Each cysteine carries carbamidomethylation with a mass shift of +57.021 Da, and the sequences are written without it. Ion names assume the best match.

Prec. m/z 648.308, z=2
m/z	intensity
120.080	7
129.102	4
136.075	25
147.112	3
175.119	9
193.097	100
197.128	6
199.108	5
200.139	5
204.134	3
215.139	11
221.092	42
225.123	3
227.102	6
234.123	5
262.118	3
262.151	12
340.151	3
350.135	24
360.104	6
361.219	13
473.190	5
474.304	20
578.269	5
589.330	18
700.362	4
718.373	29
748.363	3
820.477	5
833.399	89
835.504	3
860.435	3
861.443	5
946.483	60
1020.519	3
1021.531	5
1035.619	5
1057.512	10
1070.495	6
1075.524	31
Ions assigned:
y1 175.119
y2 262.151
y3 361.219
y4 474.304
y5 589.330
y6 718.373
y7 833.399
y8 946.483
y9 1075.524
b2 221.092
b3 350.135
y6-H2O 700.362
y9-H2O 1057.512
a2 193.097
internal DED 360.104
internal IDED 473.190
imm. Y 136.075
Best candidate: GYEIDEDIVSR
Confidence in the match: confident
Mods: none | Elemental formula: C55H86N14O22 | Theoretical neutral mass: 1294.6041 Da | Share of listed intensity explained: 82% | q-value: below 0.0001 | Precursor neutral mass: 1294.601 Da

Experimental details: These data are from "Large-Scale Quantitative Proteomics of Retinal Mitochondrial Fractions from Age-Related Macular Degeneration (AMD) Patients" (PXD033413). Sample organism: Homo sapiens. Protease: trypsin. MS instrument: Orbitrap Fusion Lumos.